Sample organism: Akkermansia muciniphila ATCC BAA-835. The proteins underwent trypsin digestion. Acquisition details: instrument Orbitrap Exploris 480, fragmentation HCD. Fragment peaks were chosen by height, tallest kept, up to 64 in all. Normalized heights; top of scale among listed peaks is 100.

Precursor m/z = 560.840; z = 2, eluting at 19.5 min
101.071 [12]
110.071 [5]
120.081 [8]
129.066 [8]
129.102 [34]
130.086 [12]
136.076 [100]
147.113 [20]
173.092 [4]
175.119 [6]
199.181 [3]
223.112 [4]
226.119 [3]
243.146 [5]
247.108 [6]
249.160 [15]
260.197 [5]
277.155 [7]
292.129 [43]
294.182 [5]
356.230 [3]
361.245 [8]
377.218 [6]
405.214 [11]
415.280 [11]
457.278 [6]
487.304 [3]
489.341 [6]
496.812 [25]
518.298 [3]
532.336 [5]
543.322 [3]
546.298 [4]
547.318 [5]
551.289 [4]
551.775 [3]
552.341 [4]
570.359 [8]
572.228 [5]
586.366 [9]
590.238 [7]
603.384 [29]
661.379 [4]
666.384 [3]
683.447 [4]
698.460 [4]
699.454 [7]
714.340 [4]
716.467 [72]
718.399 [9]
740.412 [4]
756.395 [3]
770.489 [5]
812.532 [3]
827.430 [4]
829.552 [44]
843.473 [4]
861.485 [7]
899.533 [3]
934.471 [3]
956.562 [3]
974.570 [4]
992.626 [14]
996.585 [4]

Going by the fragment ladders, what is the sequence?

For the precursor at m/z 560.840 in charge state 2+, the neutral mass is 1119.665 Da.

From the C-terminus, the y series, with water plus one proton (19.018) as its origin:
y1 147.113: +128.095 = K
y2 260.197: +113.084 = L/I
y3 361.245: +101.048 = T
y4 489.341: +128.096 = K
y5 603.384: +114.043 = N
y6 716.467: +113.083 = L/I
y7 829.552: +113.085 = L/I
Taking the last y ion from MH+ leaves 291.12 = a gap that may be Q + Y (this step gives no order)

b series, reading in from the N-terminus, initial value a proton (1.007):
b? 129.066: +128.059 = a gap that may be Q, or A + G (this step gives no order)
b? 292.129: +163.063 = Y
b? 405.214: +113.085 = L/I
b? 518.298: +113.084 = L/I
b? 861.485: +343.187 = a gap of unknown composition
b? 974.570: +113.085 = L/I
From the last b ion to the whole peptide (MH+ - H2O): 128.09 = K

Reading, N- to C-terminus: [128.059 Da]YLLNKTLK (unresolved stretches are given as masses). L stands for leucine or isoleucine, which have the same mass.

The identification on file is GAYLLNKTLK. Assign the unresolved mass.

GA accounts for the 128.059 gap (calc. 128.059).
The peptide's calculated mass is 1119.665 Da.

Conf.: 99%
Annotation:
y1 147.113
y2 260.197
y3 361.245
y4 489.341
y5 603.384
y6 716.467
y7 829.552
y7 2+ 415.280
y8 2+ 496.812
b2 129.066
b3 292.129
b4 405.214
b5 518.298
b8 861.485
b9 974.570
y1-H2O 129.102
y1-NH3 130.086
y6-H2O 698.460
y7-NH3 812.532
b8-H2O 843.473
b9-H2O 956.562
a2 101.071
a4 377.218
internal NK 243.146
internal YL-CO 249.160
internal YL 277.155
internal LNK 356.230
internal LNKT 457.278
imm Y 136.076
Likely interfering peptide: HYAMSPPEAIVSRPK [z=3] - y4 487.304, y5 586.366, b5 590.238, y6 699.454, y7 770.489, y8 899.533, y9 996.585